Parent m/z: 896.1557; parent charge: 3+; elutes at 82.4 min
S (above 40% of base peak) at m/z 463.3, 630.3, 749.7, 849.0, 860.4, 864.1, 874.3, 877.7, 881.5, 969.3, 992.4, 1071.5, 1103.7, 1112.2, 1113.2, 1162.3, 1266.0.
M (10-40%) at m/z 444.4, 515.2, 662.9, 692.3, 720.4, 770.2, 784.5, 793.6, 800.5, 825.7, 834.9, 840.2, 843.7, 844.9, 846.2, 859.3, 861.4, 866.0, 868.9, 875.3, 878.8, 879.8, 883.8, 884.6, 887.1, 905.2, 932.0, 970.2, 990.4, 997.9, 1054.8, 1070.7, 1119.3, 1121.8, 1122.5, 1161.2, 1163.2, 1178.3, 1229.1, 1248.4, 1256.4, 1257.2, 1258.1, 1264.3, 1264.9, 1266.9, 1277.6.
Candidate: [TMT6plex]-TITFTSSK[TMT6plex]NEELQGNDSK[TMT6plex]
Confidence: 99%
Modified residues: a TMT 6/10/11-plex tag on the N-terminus, a TMT 6/10/11-plex tag on K8 and a TMT 6/10/11-plex tag on K18; Molecular formula: C107[13C]12H195N26[15N]3O40; Theoretical neutral mass: 2685.4430 Da; Matched intensity: 28%; From protein: Zinc finger MYM-type protein 2 (ZMYM2, Q9UBW7); Residues: 81-98; Measured neutral mass: 2685.445 Da
Assignments:
877.7,y6+
849.0,b11++
860.4,y11++
463.3,y2+
749.7,y5+
1071.5,y15++
784.5,b10++
997.9,y14++ or b14++
793.6,b5+
1122.5,y16++
720.4,b9++
444.4,b2+
840.2,b11-H2O++
878.8,y6+ M+1
692.3,y4+ or b4+

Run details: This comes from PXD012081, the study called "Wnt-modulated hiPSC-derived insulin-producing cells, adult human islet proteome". The biological source of the sample is Homo sapiens. Sample details: run type: fraction series; material: hiPSC-derived pancreatic endocrine cells and adult pancreatic islets (mixed in TMT pool); extract: basic pH reversed-phase peptide fraction. Digested with trypsin. How were the spectra acquired? On Orbitrap Fusion, using CID. Fragment m/z values are accurate only to about 0.5.